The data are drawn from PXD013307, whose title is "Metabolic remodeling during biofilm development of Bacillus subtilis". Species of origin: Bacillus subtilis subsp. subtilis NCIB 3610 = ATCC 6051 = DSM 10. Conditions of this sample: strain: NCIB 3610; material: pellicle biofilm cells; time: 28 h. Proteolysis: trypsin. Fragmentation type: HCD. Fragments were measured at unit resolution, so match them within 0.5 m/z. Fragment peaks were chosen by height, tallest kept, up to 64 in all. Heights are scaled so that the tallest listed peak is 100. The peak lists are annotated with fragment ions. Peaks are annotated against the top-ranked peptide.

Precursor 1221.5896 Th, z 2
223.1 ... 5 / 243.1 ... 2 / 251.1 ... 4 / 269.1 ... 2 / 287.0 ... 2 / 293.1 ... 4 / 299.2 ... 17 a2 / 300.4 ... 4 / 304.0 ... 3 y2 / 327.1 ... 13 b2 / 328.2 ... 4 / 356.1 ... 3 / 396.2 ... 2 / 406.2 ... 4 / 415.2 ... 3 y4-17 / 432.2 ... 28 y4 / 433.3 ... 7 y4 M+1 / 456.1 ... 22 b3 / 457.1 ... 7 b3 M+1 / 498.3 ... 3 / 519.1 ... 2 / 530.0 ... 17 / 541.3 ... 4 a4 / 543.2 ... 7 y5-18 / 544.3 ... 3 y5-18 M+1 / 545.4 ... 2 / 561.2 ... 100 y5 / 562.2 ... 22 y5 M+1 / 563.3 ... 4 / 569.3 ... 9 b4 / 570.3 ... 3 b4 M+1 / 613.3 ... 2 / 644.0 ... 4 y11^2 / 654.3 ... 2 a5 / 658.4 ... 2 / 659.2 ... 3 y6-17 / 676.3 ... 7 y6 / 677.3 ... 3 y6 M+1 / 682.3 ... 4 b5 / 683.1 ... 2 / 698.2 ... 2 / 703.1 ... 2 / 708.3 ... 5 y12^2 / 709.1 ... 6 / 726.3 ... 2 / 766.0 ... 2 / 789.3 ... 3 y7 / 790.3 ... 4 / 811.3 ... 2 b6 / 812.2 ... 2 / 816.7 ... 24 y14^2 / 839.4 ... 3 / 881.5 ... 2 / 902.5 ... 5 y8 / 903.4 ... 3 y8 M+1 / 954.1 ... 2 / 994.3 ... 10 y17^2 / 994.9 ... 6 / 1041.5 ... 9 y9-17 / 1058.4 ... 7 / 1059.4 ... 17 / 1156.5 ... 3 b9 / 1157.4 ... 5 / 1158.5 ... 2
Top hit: YYELIESEELDRILDEGAER
ID confidence: very high
Other candidates: -
Molecular formula: C106H164N26O40
Theoretical neutral mass: 2441.1598 Da
Error: +2.0 ppm
Explained intensity: 72%
Bonds covered: 13 of 19
Measured neutral mass: 2441.165 Da
Residues whose order the peaks leave open: S7-E8, L10-R12, G17-A18, E19-R20